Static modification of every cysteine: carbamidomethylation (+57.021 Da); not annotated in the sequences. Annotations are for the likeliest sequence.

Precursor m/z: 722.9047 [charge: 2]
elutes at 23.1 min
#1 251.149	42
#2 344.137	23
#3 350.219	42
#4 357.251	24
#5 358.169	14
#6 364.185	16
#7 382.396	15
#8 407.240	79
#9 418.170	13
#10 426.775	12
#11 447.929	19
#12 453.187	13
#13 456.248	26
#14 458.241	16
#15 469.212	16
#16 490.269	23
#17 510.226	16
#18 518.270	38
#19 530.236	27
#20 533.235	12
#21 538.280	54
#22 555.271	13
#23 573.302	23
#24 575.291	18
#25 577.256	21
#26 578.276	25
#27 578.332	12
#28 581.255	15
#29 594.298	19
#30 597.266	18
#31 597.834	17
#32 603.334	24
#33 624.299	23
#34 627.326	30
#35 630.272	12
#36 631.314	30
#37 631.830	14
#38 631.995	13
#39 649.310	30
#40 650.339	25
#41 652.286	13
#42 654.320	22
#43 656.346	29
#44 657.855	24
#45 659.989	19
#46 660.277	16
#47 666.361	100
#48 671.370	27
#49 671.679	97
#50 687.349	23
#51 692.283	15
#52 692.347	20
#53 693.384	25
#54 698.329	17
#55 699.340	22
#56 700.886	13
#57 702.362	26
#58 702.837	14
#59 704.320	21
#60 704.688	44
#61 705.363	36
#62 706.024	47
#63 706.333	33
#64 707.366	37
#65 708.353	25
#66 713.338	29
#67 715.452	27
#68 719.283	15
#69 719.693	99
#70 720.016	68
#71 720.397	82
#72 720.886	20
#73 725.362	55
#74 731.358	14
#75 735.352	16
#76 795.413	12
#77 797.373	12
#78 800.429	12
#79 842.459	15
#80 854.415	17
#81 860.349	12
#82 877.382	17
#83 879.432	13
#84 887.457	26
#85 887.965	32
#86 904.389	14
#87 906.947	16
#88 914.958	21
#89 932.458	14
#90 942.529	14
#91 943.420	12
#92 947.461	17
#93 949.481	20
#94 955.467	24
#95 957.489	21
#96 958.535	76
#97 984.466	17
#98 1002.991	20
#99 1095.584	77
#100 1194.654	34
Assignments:
- 715.452: y6+
- 958.535: y8+
- 1095.584: y9+
- 1194.654: y10+
- 597.834: y10++
- 666.361: y11++
- 251.149: b2+
- 350.219: b3+
- 957.489: b8+
- 657.855: y11-NH3++
- 713.338: b6-NH3+
- 627.326: b11-NH3++
Sequence: IHVHNEQVSLIR
Chance of being right: 0.99
Other possibilities: nothing close
Chemical formula: C63H105N21O18
Precursor mass error: +0.1 ppm
Bonds covered: 6 of 11
Observed mass: 1443.795 Da
Residues whose order the peaks leave open: N5-E6, Q7-V8, S9-R12

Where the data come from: This sample is of Arabidopsis thaliana origin. The digesting enzyme was trypsin. The instrument was maXis.